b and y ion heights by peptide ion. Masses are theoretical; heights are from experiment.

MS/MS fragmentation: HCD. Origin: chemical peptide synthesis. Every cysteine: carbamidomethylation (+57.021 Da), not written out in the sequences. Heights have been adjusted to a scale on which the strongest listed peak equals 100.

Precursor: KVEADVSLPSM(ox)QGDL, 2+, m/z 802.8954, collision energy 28
132.102 | 3 y1 / 228.171 | 2 b2 / 247.129 | 3 y2 / 304.150 | 1 y3 / 357.213 | 3 b3 / 432.209 | 9 y4 / 513.777 | 1 b10++ / 543.277 | 9 b5 /
579.244 | 5 y5 / 587.295 | 1 b11++ / 642.346 | 22 b6 / 651.324 | 1 b12++ / 666.276 | 3 y6 / 679.835 | 4 b13++ / 729.378 | 13 b7 / 737.348 | 1 b14++ /
763.329 | 100 y7 / 842.462 | 79 b8 / 876.413 | 8 y8 / 939.515 | 3 b9 / 963.445 | 4 y9 / 1026.547 | 4 b10 / 1173.582 | 5 b11 / 1301.641 | 1 b12

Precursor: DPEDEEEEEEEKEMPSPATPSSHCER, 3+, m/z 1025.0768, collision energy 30
175.119 | 7 y1 / 213.087 | 22 b2 / 304.162 | 2 y2 / 342.130 | 33 b3 / 436.688 | 21 y7++ / 457.157 | 29 b4 / 464.192 | 7 y3 / 487.211 | 14 y8++ /
522.730 | 1 y9++ / 571.256 | 49 y10++ / 586.199 | 23 b5 / 601.251 | 6 y4 / 614.772 | 6 y11++ / 663.299 | 32 y12++ / 688.283 | 6 y5 / 715.242 | 18 b6 /
728.819 | 11 y13++ / 775.315 | 8 y6 / 809.300 | 18 b13++ / 844.284 | 15 b7 / 857.388 | 7 y15++ / 872.368 | 100 y7 / 921.909 | 6 y16++ / 973.416 | 19 y8 /
986.430 | 3 y17++ / 1044.453 | 9 y9 / 1050.952 | 7 y18++ / 1102.370 | 9 b9 / 1115.473 | 8 y19++ / 1141.505 | 45 y10 / 1179.994 | 6 y20++ / 1228.537 | 13 y11 /
1231.412 | 6 b10 / 1244.516 | 5 y21++ / 1325.590 | 53 y12 / 1360.455 | 5 b11 / 1366.550 | 5 y23++ / 1456.631 | 6 y13 / 1617.592 | 5 b13 / 1748.633 | 2 b14

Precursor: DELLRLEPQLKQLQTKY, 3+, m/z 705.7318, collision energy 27
182.081 | 36 y1 / 245.077 | 23 b2 / 310.176 | 25 y2 / 358.161 | 8 b3 / 411.224 | 17 y3 / 435.240 | 4 b7++ / 454.764 | 8 y7++ / 483.766 | 4 b8++ /
511.306 | 11 y8++ / 539.282 | 6 y4 / 547.796 | 8 b9++ / 604.338 | 4 b10++ / 623.861 | 72 y10++ / 627.346 | 16 b5 / 652.366 | 11 y5 / 732.414 | 23 b12++ /
740.430 | 8 b6 / 780.425 | 26 y6 / 788.956 | 24 b13++ / 852.986 | 35 b14++ / 869.473 | 100 b7 / 903.510 | 35 b15++ / 908.520 | 15 y7 / 936.059 | 11 y15++ /
966.525 | 7 b8 / 967.557 | 21 b16++ / 1021.604 | 5 y8 / 1094.584 | 20 b9 / 1207.668 | 23 b10

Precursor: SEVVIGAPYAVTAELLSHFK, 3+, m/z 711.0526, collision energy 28
217.082 | 39 b2 / 294.181 | 6 y2 / 316.150 | 65 b3 / 415.219 | 37 b4 / 518.272 | 11 y4 / 528.303 | 5 b5 / 738.398 | 78 y13++ / 773.917 | 11 y14++ /
802.428 | 100 y15++ / 858.970 | 67 y16++ / 873.483 | 7 y7 / 908.504 | 35 y17++ / 944.520 | 9 y8 / 1045.568 | 24 y9 / 1144.636 | 12 y10 / 1215.673 | 6 y11 /
1378.737 | 5 y12 / 1475.789 | 16 y13

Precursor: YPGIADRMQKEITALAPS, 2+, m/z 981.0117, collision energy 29
203.103 | 44 y2 / 261.123 | 4 b2 / 274.140 | 10 y3 / 318.145 | 6 b3 / 431.229 | 7 b4 / 617.293 | 3 b6 / 645.319 | 5 b11++ / 701.861 | 6 b12++ /
765.901 | 2 y14++ / 773.394 | 3 b7 / 787.903 | 35 b14++ / 822.443 | 4 y15++ / 844.445 | 41 b15++ / 879.964 | 100 b16++ / 904.435 | 3 b8 / 928.490 | 6 b17++ /
1032.493 | 11 b9 / 1160.588 | 5 b10 / 1289.631 | 5 b11 / 1402.715 | 6 b12 / 1574.800 | 2 b14 / 1687.884 | 5 b15 / 1758.921 | 8 b16

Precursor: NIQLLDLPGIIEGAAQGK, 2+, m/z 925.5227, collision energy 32
147.113 | 4 y1 / 204.134 | 5 y2 / 228.134 | 29 b2 / 332.193 | 5 y3 / 356.193 | 62 b3 / 403.230 | 12 y4 / 469.277 | 35 b4 / 474.267 | 6 y5 /
531.289 | 26 y6 / 582.361 | 6 b5 / 660.331 | 16 y7 / 697.388 | 15 b6 / 773.415 | 19 y8 / 810.472 | 4 b7 / 943.521 | 8 y10 / 1040.573 | 100 y11 /
1153.658 | 21 y12 / 1268.684 | 26 y13 / 1381.769 | 14 y14 / 1494.853 | 6 y15 / 1622.911 | 3 y16

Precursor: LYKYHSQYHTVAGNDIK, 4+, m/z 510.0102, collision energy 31
147.113 | 47 y1 / 260.197 | 100 y2 / 277.155 | 8 b2 / 353.190 | 5 b5++ / 375.224 | 2 y3 / 407.533 | 8 b9+++ / 441.216 | 16 b10+++ / 477.754 | 2 y9++ /
489.267 | 2 y4 / 497.917 | 2 b12+++ / 544.930 | 3 y14+++ / 546.288 | 26 y5 / 559.285 | 10 y10++ / 568.313 | 2 b4 / 587.629 | 31 y15+++ / 593.281 | 7 b15+++ /
610.796 | 26 b9++ / 617.325 | 92 y6 / 623.315 | 17 y11++ / 641.983 | 38 y16+++ / 661.320 | 18 b10++ / 666.831 | 16 y12++ / 705.372 | 5 b5 / 710.854 | 6 b11++ /
716.394 | 29 y7 / 735.360 | 16 y13++ / 746.373 | 6 b12++ / 774.883 | 10 b13++ / 816.892 | 18 y14++ / 831.905 | 10 b14++ / 889.418 | 8 b15++ / 954.500 | 3 y9

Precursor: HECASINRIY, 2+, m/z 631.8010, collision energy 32
182.081 | 3 y1 / 267.109 | 61 b2 / 295.165 | 1 y2 / 427.139 | 6 b3 / 451.266 | 4 y3 / 484.722 | 19 b8++ / 498.177 | 4 b4 / 541.264 | 8 b9++ /
565.309 | 9 y4 / 585.209 | 4 b5 / 678.393 | 6 y5 / 698.293 | 2 b6 / 765.425 | 21 y6 / 812.336 | 2 b7 / 836.462 | 26 y7 / 996.493 | 100 y8 /
1125.536 | 58 y9

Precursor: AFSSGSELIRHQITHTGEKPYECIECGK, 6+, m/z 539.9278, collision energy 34
147.113 | 42 y1 / 204.134 | 56 y2 / 219.113 | 65 b2 / 247.107 | 2 y4++ / 306.145 | 7 b3 / 364.165 | 100 y3 / 383.665 | 5 y6++ / 493.208 | 67 y4 /
569.920 | 14 y14+++ / 578.244 | 34 y9++ / 593.304 | 9 b11++ / 606.292 | 33 y5 / 642.292 | 9 y10++ / 735.324 | 11 y12++ / 766.322 | 33 y6 / 781.704 | 6 y19+++ /
785.847 | 23 y13++ / 819.398 | 7 y20+++ / 854.377 | 13 y14++ / 895.365 | 23 y7 / 904.901 | 15 y15++ / 1058.428 | 13 y8 / 1155.481 | 32 y9

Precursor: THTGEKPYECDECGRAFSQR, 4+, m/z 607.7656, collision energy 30
175.119 | 4 y1 / 239.114 | 56 b2 / 340.162 | 6 b3 / 491.238 | 6 y8++ / 526.226 | 5 b5 / 555.759 | 12 y9++ / 592.247 | 22 y14+++ / 613.273 | 6 y10++ /
634.946 | 6 y15+++ / 659.772 | 4 b11++ / 693.288 | 14 y11++ / 696.967 | 15 y17+++ / 730.649 | 100 y18+++ / 757.809 | 20 y12++ / 839.341 | 12 y13++ / 887.867 | 45 y14++

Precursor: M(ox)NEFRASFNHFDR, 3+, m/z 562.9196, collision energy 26
175.119 | 12 y1 / 262.086 | 7 b2 / 287.640 | 12 y4++ / 290.146 | 3 y2 / 344.662 | 5 y5++ / 347.652 | 1 b5++ / 383.171 | 2 b6++ / 391.128 | 4 b3 /
418.196 | 3 y6++ / 426.687 | 3 b7++ / 437.214 | 15 y3 / 461.712 | 1 y7++ / 497.230 | 1 y8++ / 500.221 | 1 b8++ / 538.197 | 1 b4 / 557.243 | 100 b9++ /
574.273 | 12 y4 / 575.281 | 6 y9++ / 625.772 | 4 b10++ / 648.815 | 15 y10++ / 688.316 | 6 y5 / 694.298 | 1 b5 / 699.306 | 1 b11++ / 713.337 | 18 y11++ /
756.820 | 4 b12++ / 765.335 | 1 b6 / 770.358 | 13 y12++ / 835.385 | 2 y6 / 852.367 | 2 b7 / 922.417 | 1 y7 / 993.454 | 1 y8 / 999.435 | 2 b8 /
1113.478 | 3 b9

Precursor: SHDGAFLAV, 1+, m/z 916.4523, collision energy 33
225.098 | 78 b2 / 340.125 | 36 b3 / 397.147 | 36 b4 / 468.184 | 100 b5 / 615.252 | 87 b6 / 728.336 | 51 b7 / 799.373 | 27 b8

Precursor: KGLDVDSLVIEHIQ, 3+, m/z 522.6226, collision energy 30
147.076 | 9 y1 / 260.160 | 10 y2 / 299.208 | 1 b3 / 314.669 | 1 b6++ / 320.177 | 15 y5++ / 358.185 | 3 b7++ / 369.711 | 9 y6++ / 397.219 | 30 y3 /
414.235 | 8 b4 / 513.303 | 13 b5 / 526.262 | 43 y4 / 628.330 | 22 b6 / 639.346 | 100 y5 / 653.854 | 4 b12++ / 715.362 | 78 b7 / 738.414 | 61 y6 /
828.446 | 92 b8 / 851.499 | 3 y7 / 927.515 | 22 b9 / 938.531 | 1 y8 / 1040.599 | 1 b10 / 1169.641 | 3 b11

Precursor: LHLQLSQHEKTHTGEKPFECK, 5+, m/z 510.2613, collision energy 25
147.113 | 8 y1 / 251.150 | 100 b2 / 307.143 | 12 y2 / 340.657 | 22 y5++ / 346.708 | 5 b6++ / 364.234 | 17 b3 / 365.843 | 3 y9+++ / 411.529 | 3 y10+++ /
445.212 | 5 y11+++ / 484.928 | 20 b12+++ / 492.293 | 7 b4 / 497.737 | 12 y8++ / 518.611 | 7 b13+++ / 530.924 | 15 y13+++ / 548.261 | 26 y9++ / 576.611 | 47 y14+++ /
580.632 | 6 b15+++ / 605.377 | 6 b5 / 616.790 | 4 y10++ / 619.297 | 8 y15+++ / 623.331 | 26 b16+++ / 648.307 | 23 y16+++ / 667.314 | 6 y11++ / 686.002 | 46 y17+++ /
728.688 | 11 y18+++